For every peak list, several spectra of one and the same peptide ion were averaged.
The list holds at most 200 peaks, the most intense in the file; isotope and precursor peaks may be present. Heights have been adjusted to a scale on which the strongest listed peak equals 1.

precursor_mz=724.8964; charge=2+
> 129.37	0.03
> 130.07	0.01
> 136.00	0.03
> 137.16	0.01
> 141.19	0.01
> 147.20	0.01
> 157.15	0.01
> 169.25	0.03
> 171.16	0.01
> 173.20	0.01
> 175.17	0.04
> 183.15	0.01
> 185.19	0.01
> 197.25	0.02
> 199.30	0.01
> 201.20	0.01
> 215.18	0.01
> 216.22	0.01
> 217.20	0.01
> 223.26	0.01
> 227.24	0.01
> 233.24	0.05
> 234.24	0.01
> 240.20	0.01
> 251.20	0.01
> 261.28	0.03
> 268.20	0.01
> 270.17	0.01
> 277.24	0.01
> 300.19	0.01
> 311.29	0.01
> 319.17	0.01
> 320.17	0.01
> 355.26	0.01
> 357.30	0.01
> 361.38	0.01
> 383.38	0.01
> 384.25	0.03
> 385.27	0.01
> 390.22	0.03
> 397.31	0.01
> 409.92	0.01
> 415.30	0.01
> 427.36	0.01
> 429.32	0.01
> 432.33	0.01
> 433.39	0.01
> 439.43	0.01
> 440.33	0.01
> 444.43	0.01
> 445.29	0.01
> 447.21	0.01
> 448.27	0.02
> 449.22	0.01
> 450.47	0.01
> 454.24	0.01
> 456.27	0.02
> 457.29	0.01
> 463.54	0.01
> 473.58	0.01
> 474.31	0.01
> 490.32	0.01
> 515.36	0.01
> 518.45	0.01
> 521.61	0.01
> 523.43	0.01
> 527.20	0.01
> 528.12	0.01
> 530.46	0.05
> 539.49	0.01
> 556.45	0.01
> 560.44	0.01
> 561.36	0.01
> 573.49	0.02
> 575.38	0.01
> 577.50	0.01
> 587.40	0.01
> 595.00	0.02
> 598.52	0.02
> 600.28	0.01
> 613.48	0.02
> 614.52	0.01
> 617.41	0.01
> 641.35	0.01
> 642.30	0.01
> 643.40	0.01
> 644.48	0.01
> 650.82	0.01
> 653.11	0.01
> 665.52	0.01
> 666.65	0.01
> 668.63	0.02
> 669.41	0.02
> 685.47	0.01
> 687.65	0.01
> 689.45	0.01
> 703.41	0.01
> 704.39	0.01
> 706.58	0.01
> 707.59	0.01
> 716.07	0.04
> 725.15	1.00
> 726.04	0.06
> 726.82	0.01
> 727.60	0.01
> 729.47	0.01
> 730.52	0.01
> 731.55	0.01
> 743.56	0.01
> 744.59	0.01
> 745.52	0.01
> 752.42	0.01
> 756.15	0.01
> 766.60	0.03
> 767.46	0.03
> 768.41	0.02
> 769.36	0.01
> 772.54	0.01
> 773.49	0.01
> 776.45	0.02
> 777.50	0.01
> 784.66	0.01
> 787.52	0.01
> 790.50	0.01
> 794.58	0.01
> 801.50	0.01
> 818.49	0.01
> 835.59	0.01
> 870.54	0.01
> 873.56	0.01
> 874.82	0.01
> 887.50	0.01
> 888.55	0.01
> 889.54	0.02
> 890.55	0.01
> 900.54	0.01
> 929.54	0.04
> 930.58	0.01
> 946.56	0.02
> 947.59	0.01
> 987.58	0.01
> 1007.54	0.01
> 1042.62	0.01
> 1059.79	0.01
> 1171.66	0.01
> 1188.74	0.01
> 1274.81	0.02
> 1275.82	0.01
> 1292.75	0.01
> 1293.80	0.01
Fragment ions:
m/z 157.15: y1-H2O
m/z 175.17: y1
m/z 233.24: a2
m/z 261.28: b2
m/z 390.22: b3
m/z 427.36: y3-NH3
m/z 444.43: y3
m/z 530.46: y10++
m/z 560.44: b5
m/z 573.49: y4
m/z 595.00: y11++
m/z 643.40: y5-NH3
m/z 668.63: y12++
m/z 716.07: p-H2O++
m/z 801.50: y7-NH3
m/z 818.49: y7
m/z 889.54: y8
m/z 890.55: y8 13C
m/z 946.56: y9
m/z 947.59: y9 13C
m/z 1042.62: y10-NH3
m/z 1171.66: y11-NH3
m/z 1188.74: y11
m/z 1274.81: b12
m/z 1275.82: b12 13C
Leading candidate: LFEIGAGTSEIRR, probability 0.99
Explained intensity: 16%
Cleavages seen: 9 of 12

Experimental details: The sample originates from Zea mays. Fragmentation type: HCD. Fragment masses are of low resolution, good to about 0.5 m/z.